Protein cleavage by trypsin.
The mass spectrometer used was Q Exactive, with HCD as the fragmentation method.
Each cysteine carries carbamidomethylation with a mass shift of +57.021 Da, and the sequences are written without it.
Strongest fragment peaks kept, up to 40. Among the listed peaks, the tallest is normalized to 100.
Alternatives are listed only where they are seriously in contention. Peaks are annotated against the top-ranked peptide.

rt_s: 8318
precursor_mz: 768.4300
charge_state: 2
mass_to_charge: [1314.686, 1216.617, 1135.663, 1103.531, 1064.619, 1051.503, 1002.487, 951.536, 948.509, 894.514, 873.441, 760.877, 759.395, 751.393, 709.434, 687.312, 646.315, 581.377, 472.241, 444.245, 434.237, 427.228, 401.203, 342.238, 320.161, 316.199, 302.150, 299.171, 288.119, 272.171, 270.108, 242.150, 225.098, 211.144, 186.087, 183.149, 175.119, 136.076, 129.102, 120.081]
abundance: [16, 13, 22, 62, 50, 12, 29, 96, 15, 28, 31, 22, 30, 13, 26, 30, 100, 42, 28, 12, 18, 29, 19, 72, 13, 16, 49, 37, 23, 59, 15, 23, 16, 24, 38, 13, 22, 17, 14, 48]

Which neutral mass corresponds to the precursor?
By the relation M = (m/z − 1.00728) × 2, M is 1534.845 Da.

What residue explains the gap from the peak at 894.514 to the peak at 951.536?
Difference 57.022, in line with glycine (G) (residue mass 57.021).

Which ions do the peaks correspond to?
175.119: y1 +R
272.171: y2 +P
581.377: y5 +PLV
709.434: y7 +GA
894.514: y9 +GQ
951.536: y10 +G
1064.619: y11 +L
1135.663: y12 +A
288.119: b3 +ATD
401.203: b4 +L
472.241: b5 +A
270.108: b3-18
444.245: a5
242.150: ALG internal
299.171: ALGG internal

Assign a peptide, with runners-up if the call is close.
ATDLALGGQGAPLVPR
Chance of being right: 0.99
Alternatives: none